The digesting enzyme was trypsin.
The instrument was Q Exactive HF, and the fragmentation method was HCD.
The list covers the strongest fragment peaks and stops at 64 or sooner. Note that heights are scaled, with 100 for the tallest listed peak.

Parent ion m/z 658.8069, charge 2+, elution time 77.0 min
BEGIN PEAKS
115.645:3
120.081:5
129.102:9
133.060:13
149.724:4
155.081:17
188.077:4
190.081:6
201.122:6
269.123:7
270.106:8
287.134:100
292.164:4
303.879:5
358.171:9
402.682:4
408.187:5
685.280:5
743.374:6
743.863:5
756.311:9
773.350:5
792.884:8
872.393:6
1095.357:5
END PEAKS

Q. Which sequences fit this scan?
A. QLGC(cam)GWAVSAPGN
Probability: 99%
Not ruled out: -

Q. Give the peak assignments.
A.
* 133.060 = y1
* 155.081 = int PG
* 190.081 = y2
* 269.123 = y3-H2O
* 270.106 = y3-NH3
* 287.134 = y3
* 358.171 = y4
* 685.280 = b6-NH3
* 756.311 = b7-NH3
* 872.393 = b8

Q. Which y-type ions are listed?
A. y1, y2, y3 and y4.

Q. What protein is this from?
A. Scavenger receptor cysteine-rich domain-containing protein DMBT1 (Dmbt1, Q60997, Mus musculus), residues 226 to 238.